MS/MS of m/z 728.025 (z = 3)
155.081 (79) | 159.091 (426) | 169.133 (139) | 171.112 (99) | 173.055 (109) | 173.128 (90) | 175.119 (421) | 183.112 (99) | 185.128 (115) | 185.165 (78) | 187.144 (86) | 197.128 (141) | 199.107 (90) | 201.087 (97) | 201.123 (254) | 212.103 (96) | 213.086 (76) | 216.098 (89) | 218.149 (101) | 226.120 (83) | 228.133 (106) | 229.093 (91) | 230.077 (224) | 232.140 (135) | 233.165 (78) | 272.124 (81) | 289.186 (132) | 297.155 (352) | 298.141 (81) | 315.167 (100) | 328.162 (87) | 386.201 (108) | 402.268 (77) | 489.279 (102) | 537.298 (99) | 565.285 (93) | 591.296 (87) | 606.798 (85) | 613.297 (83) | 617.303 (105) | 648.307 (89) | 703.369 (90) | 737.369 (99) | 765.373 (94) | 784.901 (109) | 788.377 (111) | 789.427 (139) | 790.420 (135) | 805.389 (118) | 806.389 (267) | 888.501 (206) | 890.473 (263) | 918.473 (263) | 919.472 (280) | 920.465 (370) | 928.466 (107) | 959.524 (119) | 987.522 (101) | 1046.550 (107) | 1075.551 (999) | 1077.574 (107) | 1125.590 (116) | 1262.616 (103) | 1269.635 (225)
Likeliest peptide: GDGIAEAWLGHPVFQDKEGR, 99%
Modified residues: none
Theoretical neutral mass: 2181.0603 Da
Intensity explained: 38%
Bond coverage: 9 of 19
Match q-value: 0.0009
Source protein: Photosystem II CP47 reaction center protein (psbB, G9FIA1)
Protein positions: 333-352
Species: Phaeocystis antarctica
Precursor neutral mass: 2181.053 Da
Residues whose order the peaks leave open: G1-D2, A5-A7, W8-L9, G10-H11, P12-D16, K17-E18
Fragment assignments:
159.09  immonium W
173.06  b2+
175.12  y1+
230.08  b3+
232.14  y2+
272.12  internal AEA
297.16  internal KEG-H2O
315.17  internal KEG
489.28  y4+
784.90  y13++
920.47  y16++
1075.55  y9+
1269.64  y11+

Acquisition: Source organism: Phaeocystis antarctica. Protein cleavage by trypsin. Acquisition was done on Q Exactive.